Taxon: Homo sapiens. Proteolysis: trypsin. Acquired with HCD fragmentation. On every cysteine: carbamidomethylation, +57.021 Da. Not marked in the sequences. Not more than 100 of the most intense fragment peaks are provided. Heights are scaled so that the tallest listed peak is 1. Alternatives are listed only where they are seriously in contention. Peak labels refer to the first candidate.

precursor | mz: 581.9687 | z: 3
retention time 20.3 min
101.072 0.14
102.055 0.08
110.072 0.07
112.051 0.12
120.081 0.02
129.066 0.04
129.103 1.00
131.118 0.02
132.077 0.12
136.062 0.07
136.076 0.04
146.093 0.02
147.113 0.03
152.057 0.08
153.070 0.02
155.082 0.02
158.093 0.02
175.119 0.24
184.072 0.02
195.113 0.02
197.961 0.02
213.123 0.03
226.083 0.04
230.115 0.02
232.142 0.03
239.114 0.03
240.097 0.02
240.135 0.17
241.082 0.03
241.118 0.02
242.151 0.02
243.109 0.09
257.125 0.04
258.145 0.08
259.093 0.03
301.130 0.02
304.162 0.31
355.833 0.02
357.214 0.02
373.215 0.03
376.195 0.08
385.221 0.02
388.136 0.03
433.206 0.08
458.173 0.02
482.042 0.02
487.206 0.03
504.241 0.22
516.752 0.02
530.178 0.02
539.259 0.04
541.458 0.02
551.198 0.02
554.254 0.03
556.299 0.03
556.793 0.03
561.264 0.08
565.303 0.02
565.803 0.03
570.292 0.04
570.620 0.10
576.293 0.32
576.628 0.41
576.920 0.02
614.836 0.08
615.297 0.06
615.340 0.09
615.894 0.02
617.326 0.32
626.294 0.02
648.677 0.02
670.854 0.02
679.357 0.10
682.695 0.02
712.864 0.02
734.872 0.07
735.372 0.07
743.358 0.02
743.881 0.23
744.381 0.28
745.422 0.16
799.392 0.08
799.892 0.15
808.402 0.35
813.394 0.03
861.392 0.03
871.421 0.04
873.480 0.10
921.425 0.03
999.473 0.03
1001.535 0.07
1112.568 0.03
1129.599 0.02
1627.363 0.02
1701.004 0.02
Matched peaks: y1 (175.12); y2 (304.16); y3 (433.21); y4 (504.24); y5 (617.33); y6 (745.42); y6++ (373.22); y7 (873.48); y8 (1001.54); y9 (1129.60); y9++ (565.30); y10++ (614.84); y11++ (679.36); y12++ (743.88); y13++ (808.40); b2 (258.15); b5 (615.30); b6 (743.36); b7 (871.42); b8 (999.47); y1-NH3 (158.09); y9-NH3 (1112.57); y9-H2O++ (556.30); y9-NH3++ (556.79); y12-H2O++ (734.87); y12-NH3++ (735.37); y13-H2O++ (799.39); y13-NH3++ (799.89); b2-H2O (240.14); b2-NH3 (241.12); precursor-NH3+++ (576.29); internal EE-H2O (241.08); internal QQ (257.13); internal EE (259.09); internal QQK (385.22); internal EEE (388.14); internal EEEV (487.21); imm. Q (101.07); imm. E (102.06); y9++ M+1 (565.80); precursor-NH3+++ M+1 (576.63); y10++ M+1 (615.34); y12++ M+1 (744.38)
Shortlist:
- KEEEVQQQKLAEER, high
Modified residues: none; Chemical formula: C72H122N22O28; Calculated monoisotopic mass: 1742.8799 Da; Error: +2.5 ppm; Intensity explained: 63%; Backbone bonds with an ion: 13 of 13; From protein: FAS-associated factor 2 (FAF2, Q96CS3); Residues: 321-334; Species: Homo sapiens; Observed mass: 1742.884 Da; Order taken from the database: none